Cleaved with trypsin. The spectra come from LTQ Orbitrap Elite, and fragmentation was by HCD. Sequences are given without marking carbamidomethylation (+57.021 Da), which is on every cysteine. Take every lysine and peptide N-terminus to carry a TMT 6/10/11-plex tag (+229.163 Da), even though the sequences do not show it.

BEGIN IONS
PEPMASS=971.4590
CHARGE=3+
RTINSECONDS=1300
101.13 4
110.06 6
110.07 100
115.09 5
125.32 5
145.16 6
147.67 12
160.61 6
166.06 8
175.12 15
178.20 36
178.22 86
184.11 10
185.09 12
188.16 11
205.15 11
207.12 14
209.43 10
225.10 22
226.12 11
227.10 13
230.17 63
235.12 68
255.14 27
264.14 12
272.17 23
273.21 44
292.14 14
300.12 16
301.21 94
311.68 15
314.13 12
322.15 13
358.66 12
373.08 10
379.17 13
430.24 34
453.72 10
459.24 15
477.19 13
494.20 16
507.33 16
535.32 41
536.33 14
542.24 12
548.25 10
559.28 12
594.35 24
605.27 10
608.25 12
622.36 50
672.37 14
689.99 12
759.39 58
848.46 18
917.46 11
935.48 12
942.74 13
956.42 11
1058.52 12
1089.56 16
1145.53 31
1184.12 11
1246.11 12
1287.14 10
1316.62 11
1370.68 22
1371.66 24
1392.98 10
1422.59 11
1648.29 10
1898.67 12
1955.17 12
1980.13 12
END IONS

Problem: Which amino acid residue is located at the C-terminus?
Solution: It is arginine (R).

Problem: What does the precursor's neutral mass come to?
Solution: The m/z less the proton mass (1.00728), all multiplied by 3, is 2911.355 Da.

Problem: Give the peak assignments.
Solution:
  175.12 y1
  272.17 y2
  430.24 y4
  559.28 y5
  672.37 y6
  759.39 y7
  1058.52 y10
  1145.53 y11
  1370.68 y13
  301.21 b1
  535.32 b3
  622.36 b4
  311.68 b4^2
  848.46 b6
  935.48 b7
  1089.56 b9
  255.14 y2-17
  917.46 b7-18
  459.24 b7-18^2
  273.21 a1
  507.33 a3
  594.35 a4
  185.09 internal-SP
  207.12 internal-PH-28
  225.10 internal-HS
  226.12 internal-PQ
  227.10 internal-PE
  235.12 internal-PH
  292.14 internal-PGH
  300.12 internal-SPD
  314.13 internal-SPE
  322.15 internal-PHS
  379.17 internal-SPGH
  494.20 internal-PGHSD
  542.24 internal-PDSLE
  548.25 internal-PHSPE
  605.27 internal-PESPGH
  110.07 imm(H)
  230.17 whole tag

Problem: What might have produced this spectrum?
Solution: APHSPESPGHSDNPQSSPDSLEASPR
Confidence: 99%